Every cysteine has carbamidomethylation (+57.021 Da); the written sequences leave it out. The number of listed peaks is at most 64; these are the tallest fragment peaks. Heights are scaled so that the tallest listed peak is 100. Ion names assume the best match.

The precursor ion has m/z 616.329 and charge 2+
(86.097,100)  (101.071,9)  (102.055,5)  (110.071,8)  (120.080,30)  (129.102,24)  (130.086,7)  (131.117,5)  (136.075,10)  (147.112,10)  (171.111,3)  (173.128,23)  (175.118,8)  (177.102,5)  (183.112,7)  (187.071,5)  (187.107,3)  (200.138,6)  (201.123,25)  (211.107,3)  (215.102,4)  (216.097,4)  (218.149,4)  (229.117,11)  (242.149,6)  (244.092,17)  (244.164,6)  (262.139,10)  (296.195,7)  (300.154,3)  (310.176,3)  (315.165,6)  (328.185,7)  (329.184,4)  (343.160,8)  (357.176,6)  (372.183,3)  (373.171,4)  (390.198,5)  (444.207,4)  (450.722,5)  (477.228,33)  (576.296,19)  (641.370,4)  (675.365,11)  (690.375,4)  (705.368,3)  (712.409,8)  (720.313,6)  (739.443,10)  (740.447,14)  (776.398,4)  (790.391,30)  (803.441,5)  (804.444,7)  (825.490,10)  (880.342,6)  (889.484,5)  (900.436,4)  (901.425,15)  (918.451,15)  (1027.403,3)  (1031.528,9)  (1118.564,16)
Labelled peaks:
147.112,y1
262.139,y2
390.198,y3
477.228,y4
576.296,y5
675.365,y6
790.391,y7
918.451,y8
1031.528,y9
1118.564,y10
201.123,b2
129.102,y1-H2O
130.086,y1-NH3
372.183,y3-H2O
373.171,y3-NH3
329.184,y6-H2O^2+
900.436,y8-H2O
901.425,y8-NH3
450.722,y8-H2O^2+
183.112,b2-H2O
296.195,b3-H2O
173.128,a2
187.107,int. VS
215.102,int. DV
216.097,int. SQ
242.149,int. LQ
244.092,int. QD
315.165,int. VSQ
343.160,int. QDV
357.176,int. LQD
444.207,int. SLQD
86.097,imm L/I
101.071,imm Q
First choice: ISLQDVVSQDK (99%)
Mods: none | Intensity explained: 68% | Cleavages seen: 10 of 10 | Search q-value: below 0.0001 | Source protein: Ras GTPase-activating-like protein IQGAP1,Ras GTPase-activating-like protein IQGAP3,Ras GTPase-activating-like protein IQGAP2 (MEDL_30399, A0A8S3S8P5) | Precursor neutral mass: 1230.643 Da | Residues whose order the peaks leave open: none

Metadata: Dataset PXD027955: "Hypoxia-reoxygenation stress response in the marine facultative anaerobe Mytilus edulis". organism=Mytilus edulis. Experimental condition: material: digestive gland mitochondria; extract: phosphoprotein enrichment; treatment: normoxic control. Proteins were proteolysed with trypsin. Measurements were performed with Q Exactive as the instrument.